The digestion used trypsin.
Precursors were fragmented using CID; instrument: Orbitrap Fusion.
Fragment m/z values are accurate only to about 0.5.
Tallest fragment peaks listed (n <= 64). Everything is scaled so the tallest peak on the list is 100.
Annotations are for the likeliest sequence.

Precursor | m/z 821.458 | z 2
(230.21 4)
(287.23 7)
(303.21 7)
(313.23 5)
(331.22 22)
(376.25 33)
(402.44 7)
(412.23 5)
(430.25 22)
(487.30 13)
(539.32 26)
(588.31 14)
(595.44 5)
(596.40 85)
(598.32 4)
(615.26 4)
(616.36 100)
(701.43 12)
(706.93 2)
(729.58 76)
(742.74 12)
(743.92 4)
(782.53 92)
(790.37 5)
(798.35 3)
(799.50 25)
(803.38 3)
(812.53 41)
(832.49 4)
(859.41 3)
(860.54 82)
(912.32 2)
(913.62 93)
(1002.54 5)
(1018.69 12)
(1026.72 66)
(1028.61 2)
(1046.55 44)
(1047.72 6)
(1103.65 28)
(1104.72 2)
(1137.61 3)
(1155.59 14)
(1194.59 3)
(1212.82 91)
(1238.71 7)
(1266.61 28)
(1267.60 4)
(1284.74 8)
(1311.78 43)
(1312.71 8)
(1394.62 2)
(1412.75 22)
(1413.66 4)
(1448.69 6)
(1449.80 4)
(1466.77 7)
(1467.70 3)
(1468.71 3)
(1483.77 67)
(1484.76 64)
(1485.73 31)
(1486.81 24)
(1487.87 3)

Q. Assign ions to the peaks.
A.
* 376.25 = y1
* 539.32 = y2
* 596.40 = y3
* 782.53 = y4
* 913.62 = y5
* 1026.72 = y6
* 1155.59 = y7
* 1212.82 = y8
* 1311.78 = y9
* 331.22 = b1
* 430.25 = b2
* 487.30 = b3
* 616.36 = b4
* 729.58 = b5
* 860.54 = b6
* 1046.55 = b7
* 1103.65 = b8
* 1266.61 = b9
* 1137.61 = y7-H2O
* 1194.59 = y8-H2O
* 412.23 = b2-H2O
* 598.32 = b4-H2O
* 1028.61 = b7-H2O
* 303.21 = a1
* 402.44 = a2
* 588.31 = a4
* 701.43 = a5
* 832.49 = a6
* 1018.69 = a7
* 1238.71 = a9
* 812.53 = precursor-H2O 2+
* 1047.72 = b7 13C
* 1104.72 = b8 13C
* 1267.60 = b9 13C
* 1312.71 = y9 13C

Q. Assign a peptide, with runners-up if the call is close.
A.
#1 [+229.1629]-TVGEIMWGYK[+229.1629] [0.99]

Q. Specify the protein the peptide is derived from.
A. Scavenger receptor class B member 1 (SCARB1, Q8WTV0), residues 175 to 184.

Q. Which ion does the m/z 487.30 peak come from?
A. You are looking at b3 at m/z 487.30, which corresponds to the first 3 residues (TVG), charge 1+.